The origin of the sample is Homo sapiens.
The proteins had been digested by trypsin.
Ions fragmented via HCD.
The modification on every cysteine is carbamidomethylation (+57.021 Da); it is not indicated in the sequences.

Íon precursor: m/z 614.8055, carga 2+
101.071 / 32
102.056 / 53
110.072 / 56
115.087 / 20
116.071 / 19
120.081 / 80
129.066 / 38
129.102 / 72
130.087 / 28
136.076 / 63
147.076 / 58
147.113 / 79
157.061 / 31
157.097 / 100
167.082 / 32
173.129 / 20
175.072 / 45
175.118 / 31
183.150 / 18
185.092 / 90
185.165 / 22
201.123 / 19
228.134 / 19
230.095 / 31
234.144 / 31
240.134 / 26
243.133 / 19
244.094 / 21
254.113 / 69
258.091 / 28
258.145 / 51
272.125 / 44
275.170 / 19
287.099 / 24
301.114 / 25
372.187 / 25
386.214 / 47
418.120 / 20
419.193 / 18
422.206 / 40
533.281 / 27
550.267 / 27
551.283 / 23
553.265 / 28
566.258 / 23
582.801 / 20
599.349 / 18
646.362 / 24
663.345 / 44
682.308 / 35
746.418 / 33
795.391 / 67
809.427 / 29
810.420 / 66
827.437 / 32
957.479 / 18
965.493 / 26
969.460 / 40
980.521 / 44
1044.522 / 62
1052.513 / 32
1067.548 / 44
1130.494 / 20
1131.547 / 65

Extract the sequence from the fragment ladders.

From precursor m/z 614.8055 and charge 2+, the neutral mass comes to 1227.596 Da.

y ions, from the C-terminus, starting at water plus a proton (19.018):
y1 147.113: +128.095 = K
y2 275.170: +128.057 = Q
y3 422.206: +147.036 = M(+15.99)
y4 550.267: +128.061 = Q
y5 663.345: +113.078 = L/I
y6 810.420: +147.075 = F
y7 957.479: +147.059 = F
y8 1044.522: +87.043 = S
y9 1131.547: +87.025 = S
Mass difference, last y ion to MH+: 97.06 = P

From a start of one proton (1.007), the b ions read from the N-terminal end:
b2 185.092: +184.085 = perhaps P + S (order unknown)
b3 272.125: +87.033 = S
b4 419.193: +147.068 = F
b5 566.258: +147.065 = F

The assignment is PSSFFLQM(+15.99)QK, and calculation gives its mass as 1227.596 Da. Telling L from I takes more than these masses.

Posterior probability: 0.99
Assigned peaks:
ion	m/z
y1	147.11
y2	275.17
y3	422.21
y4	550.27
y5	663.35
y6	810.42
y7	957.48
y8	1044.52
y9	1131.55
b2	185.09
b3	272.13
b4	419.19
b5	566.26
y1-H2O	129.10
y1-NH3	130.09
y2-NH3	258.15
y5-CH4SO	599.35
y6-CH4SO	746.42
y8-CH4SO	980.52
y9-CH4SO	1067.55
b2-H2O	167.08
b3-H2O	254.11
a2	157.10
precursor-CH4SO^2+	582.80
imm Q	101.07
imm F	120.08